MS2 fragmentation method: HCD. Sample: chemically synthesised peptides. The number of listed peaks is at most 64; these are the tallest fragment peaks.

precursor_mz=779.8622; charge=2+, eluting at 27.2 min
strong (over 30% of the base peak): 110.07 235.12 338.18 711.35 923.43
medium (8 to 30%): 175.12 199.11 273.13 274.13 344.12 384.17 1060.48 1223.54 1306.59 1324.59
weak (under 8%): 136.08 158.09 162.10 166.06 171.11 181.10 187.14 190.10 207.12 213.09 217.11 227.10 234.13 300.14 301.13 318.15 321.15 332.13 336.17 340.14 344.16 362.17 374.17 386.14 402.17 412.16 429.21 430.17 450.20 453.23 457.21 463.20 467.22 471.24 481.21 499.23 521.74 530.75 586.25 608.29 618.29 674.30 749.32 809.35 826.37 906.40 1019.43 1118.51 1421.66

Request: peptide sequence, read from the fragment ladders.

The precursor ion (m/z 779.8622, charge 2+) has a neutral mass of 1557.710 Da.

y series (read from the C-terminus; start 19.018, water plus a proton):
y1 175.12: +156.10 = R
y2 338.18: +163.06 = Y
y3 467.22: +129.04 = E
y5 711.35: +244.13 = a mass that would fit F + P, or L/I + M
y6 826.37: +115.02 = D
y7 923.43: +97.06 = P
y8 1060.48: +137.05 = H
y9 1223.54: +163.06 = Y
y10 1324.59: +101.05 = T
y11 1421.66: +97.07 = P
From the end of the y ladder to the whole peptide (MH+): 137.06 = H

b series, N-terminal end first, starting from the mass of a proton (1.007):
b2 235.12: +234.11 = a mass that would fit A + Y, or F + S, or H + P
b3 336.17: +101.05 = T
b4 499.23: +163.06 = Y

The steps fix HPTYHPD[gap 244.13]EYR, where a mass stands for residues that they leave open.

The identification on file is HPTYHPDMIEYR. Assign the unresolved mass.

MI accounts for the 244.13 gap (calc. 244.125).
Calculated mass 1557.703 Da; observed 1557.710 Da.

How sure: 0.90
Annotation: H immonium 110.07; Y immonium 136.08; y1-NH3 158.09; int PT-CO 171.11; y1 175.12; int PT-H2O 181.10; int PT 199.11; a2 207.12; int PD 213.09; b2-H2O 217.11; b2 235.12; int YH-CO 273.13; int YH 301.13; b3-H2O 318.15; y2-NH3 321.15; b3 336.17; y2 338.18; int PTY-H2O 344.16; int PTY 362.17; int MIE 374.17; int TYH-H2O 384.17; int TYH 402.17; y3-NH3 450.20; int PDMI 457.21; y3 467.22; a4 471.24; b8-H2O++ 481.21; b4 499.23; y8-H2O++ 521.74; y8++ 530.75; int PDMIE 586.25; y5 711.35; y6-NH3 809.35; y6 826.37; y7-NH3 906.40; y7 923.43; y8 1060.48; y9 1223.54; y10-H2O 1306.59; y10 1324.59; y11 1421.66